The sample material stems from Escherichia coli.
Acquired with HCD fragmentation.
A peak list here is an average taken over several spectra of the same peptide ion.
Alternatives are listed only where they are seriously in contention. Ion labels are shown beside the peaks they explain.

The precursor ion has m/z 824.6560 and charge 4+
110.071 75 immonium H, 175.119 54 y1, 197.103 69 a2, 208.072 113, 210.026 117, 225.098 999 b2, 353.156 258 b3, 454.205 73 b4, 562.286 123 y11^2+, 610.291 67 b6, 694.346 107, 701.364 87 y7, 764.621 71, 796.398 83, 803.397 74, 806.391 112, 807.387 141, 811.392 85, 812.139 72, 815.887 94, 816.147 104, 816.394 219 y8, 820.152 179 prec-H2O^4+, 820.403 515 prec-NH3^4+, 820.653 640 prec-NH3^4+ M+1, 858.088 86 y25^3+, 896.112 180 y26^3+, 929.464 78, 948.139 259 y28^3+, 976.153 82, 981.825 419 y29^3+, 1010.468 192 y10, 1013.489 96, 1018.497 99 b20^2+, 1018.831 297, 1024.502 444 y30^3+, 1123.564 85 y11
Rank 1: SHQTGVNGENNSVRLSIQGGHLGHDNNGGIAR, 90%
Modified residues: none; Elemental formula: C133H215N51O48; Theoretical neutral mass: 3294.5951 Da; Backbone bonds with an ion: 11 of 31; Order not fixed by the main ion series: S1-H2, G5-V6, G8-G20, G23-H24, N26-A31